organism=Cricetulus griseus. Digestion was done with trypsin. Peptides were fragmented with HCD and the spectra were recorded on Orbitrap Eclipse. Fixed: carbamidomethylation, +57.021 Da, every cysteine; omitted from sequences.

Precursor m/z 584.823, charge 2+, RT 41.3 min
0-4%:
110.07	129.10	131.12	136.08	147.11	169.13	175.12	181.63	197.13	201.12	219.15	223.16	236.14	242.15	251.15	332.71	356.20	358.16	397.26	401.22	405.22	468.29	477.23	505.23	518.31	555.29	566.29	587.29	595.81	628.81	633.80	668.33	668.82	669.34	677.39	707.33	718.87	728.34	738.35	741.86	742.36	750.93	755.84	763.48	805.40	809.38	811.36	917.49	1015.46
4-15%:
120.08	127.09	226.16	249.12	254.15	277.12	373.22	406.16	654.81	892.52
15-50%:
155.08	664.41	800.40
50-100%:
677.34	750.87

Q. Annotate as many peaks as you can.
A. y1 +K = 147.11 | y3 +HI = 397.26 | y4 +A = 468.29 | y6 +PV = 664.41 | y6²⁺ = 332.71 | y7 +V = 763.48 | y8 +E = 892.52 | b2 +FE = 277.12 | b3 +E = 406.16 | b4 +V = 505.23 | y1-H2O = 129.10 | a2 = 249.12 | a4 = 477.23 | immonium H = 110.07 | immonium F = 120.08

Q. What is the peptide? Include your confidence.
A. FEEVPVAHIK
Certainty: 0.99

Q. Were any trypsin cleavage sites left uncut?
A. No.

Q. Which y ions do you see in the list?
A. y1, y3, y4, y6, y7 and y8.

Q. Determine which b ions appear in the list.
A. b2, b3 and b4.